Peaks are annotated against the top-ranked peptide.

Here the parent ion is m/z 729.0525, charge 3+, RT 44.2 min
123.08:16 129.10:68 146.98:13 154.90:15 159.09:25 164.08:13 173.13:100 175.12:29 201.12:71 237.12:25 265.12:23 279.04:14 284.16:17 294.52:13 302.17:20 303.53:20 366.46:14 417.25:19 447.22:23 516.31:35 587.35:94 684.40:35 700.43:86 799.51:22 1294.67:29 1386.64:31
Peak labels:
173.13  a2
587.35  y5
700.43  y6
201.12  b2
516.31  y4
1386.64  b12
175.12  y1
237.12  int. TY-CO
447.22  b4-H2O
265.12  int. TY
799.51  y7
302.17  b3
417.25  y3
284.16  b3-H2O
ID: SLTYIADKYDTDVIAVIER
Conf.: 90%
Competing matches: n/a
Elemental formula: C98H157N23O33
Mass error: +1.9 ppm
Share of listed intensity explained: 68%
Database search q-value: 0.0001
Source protein: Probable Brix domain-containing ribosomal biogenesis protein (PF2010, Q8TZI2)
Measured neutral mass: 2184.136 Da
Residues the ladder does not order: S1-L2, Y4-D12, I17-E18

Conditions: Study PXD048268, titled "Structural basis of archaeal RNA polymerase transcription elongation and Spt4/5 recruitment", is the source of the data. This one is from Pyrococcus furiosus. Recorded for this sample: material: His-tag affinity eluate from cell lysate; genotype: His-tagged rpoD (RNA polymerase subunit D); treatment: pulldown bait: His-tagged RNA polymerase; time: 12 hours growth; medium: half-strength SME with yeast extract, peptone, pyruvate; setting: 95 °C, anaerobic. Cleaved with trypsin. Instrument used: Q Exactive HF.